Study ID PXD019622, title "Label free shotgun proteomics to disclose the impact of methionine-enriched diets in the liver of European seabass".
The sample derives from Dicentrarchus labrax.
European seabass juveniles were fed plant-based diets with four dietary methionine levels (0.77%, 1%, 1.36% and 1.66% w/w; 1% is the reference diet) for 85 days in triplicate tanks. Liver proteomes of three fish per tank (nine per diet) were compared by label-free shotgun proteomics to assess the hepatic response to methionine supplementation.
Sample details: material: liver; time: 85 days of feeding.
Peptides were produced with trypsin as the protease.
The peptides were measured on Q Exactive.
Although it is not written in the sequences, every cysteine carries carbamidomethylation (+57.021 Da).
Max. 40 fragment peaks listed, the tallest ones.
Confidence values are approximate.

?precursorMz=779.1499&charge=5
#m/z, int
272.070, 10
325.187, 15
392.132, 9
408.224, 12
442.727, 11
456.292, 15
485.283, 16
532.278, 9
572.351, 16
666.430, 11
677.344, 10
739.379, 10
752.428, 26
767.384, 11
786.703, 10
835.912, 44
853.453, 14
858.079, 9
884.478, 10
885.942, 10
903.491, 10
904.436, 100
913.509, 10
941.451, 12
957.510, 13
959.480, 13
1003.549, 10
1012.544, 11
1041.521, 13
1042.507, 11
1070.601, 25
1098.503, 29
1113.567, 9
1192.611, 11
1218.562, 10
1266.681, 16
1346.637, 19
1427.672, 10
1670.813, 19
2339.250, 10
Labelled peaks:
| m/z | ion |
|---|---|
| 904.436 | y7 |
| 1346.637 | y11 |
| 1670.813 | y14 |
| 835.912 | y14²⁺ |
| 392.132 | b3 |
| 325.187 | internal PNI |
Likeliest peptide: MMECGADYLHLDVMDGHFVPNITFGHPMVECLR
Probability: 0.60
Also possible: none